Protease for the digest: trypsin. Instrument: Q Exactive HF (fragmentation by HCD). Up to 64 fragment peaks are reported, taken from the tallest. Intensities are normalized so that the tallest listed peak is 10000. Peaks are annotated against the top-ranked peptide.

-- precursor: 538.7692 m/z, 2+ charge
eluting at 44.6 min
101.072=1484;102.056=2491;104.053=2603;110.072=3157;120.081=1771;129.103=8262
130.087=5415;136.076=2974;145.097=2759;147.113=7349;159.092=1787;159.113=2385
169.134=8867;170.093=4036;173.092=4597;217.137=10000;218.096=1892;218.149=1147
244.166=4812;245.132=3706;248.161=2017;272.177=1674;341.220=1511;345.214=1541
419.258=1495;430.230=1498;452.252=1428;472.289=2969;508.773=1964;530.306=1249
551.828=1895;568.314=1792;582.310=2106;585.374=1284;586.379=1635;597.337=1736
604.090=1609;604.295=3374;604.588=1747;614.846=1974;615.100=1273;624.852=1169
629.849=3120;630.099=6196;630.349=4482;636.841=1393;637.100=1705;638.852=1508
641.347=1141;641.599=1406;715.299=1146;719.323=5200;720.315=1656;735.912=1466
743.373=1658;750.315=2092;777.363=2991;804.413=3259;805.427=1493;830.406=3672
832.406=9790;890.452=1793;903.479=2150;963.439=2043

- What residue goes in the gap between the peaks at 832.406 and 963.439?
  Subtraction gives 131.033, which matches the residue mass of methionine (M) (131.040).

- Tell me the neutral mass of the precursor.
  A neutral mass of 1075.524 Da follows from (m/z − 1.00728) × 2.

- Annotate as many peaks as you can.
    147.11 y1
  244.17 y2
  604.30 y6
  719.32 y7
  832.41 y8
  963.44 y9
  245.13 b2
  129.10 y1-H2O
  130.09 y1-NH3
  217.14 a2
  102.06 immonium E
  104.05 immonium M

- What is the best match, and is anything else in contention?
  LMLDSGSEPK (confidence 99%)

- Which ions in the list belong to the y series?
  y1, y2, y6, y7, y8 and y9.

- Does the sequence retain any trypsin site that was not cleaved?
  None.